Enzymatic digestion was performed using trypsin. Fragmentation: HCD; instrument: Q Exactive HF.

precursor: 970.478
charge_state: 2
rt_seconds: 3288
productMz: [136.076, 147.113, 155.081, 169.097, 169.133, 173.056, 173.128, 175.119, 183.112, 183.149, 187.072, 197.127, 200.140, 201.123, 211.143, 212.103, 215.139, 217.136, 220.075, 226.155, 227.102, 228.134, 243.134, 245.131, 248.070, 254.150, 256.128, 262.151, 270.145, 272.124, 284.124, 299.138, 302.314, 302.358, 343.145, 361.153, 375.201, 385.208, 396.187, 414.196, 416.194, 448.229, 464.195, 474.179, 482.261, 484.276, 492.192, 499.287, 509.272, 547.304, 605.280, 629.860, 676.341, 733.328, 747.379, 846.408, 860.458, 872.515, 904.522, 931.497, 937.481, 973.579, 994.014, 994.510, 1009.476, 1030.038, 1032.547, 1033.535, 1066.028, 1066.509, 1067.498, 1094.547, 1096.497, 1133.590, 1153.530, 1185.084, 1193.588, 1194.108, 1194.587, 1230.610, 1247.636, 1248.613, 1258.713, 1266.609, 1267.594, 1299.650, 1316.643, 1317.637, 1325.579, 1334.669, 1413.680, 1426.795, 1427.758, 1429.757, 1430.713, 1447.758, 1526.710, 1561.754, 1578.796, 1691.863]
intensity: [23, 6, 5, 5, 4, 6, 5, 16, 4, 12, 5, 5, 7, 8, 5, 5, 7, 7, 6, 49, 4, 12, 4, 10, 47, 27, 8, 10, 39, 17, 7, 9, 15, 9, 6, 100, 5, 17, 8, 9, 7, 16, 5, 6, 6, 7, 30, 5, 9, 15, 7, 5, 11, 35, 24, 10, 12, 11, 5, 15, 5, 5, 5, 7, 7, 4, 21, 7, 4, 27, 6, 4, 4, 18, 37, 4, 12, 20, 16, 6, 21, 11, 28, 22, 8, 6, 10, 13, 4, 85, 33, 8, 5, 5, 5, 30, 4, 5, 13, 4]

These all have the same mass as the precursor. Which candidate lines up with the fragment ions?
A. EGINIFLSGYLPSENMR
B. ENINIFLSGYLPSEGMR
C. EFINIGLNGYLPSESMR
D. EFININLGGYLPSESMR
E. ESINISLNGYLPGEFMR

Answer: A
Counting the matched b and y ions gives 12 for A, 4 for B, 3 for C, 2 for D and 1 for E.

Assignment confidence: 0.90
Peak labels: 136.076 Y immonium, 175.119 y1, 187.072 b2, 375.201 internal NIF, 396.187 b4-H2O, 414.196 b4, 509.272 b5-H2O, 733.328 y6, 846.408 y7, 931.497 b9, 1009.476 y8, 1066.509 y9, 1094.547 b10, 1153.530 y10, 1248.613 y11-H2O, 1266.609 y11, 1413.680 y12
Another precursor seems to contribute: SC[Carbamidomethyl]LMISNTTAIAEVWSR/2 at m/z 969.97, with 248.070 b2, 262.151 y2, 361.153 b3, 448.229 y3, 492.192 b4, 605.280 b5, 676.341 y5, 747.379 y6, 860.458 y7, 1032.547 y9, 1133.590 y10, 1247.636 y11, 1334.669 y12, 1447.758 y13, 1578.796 y14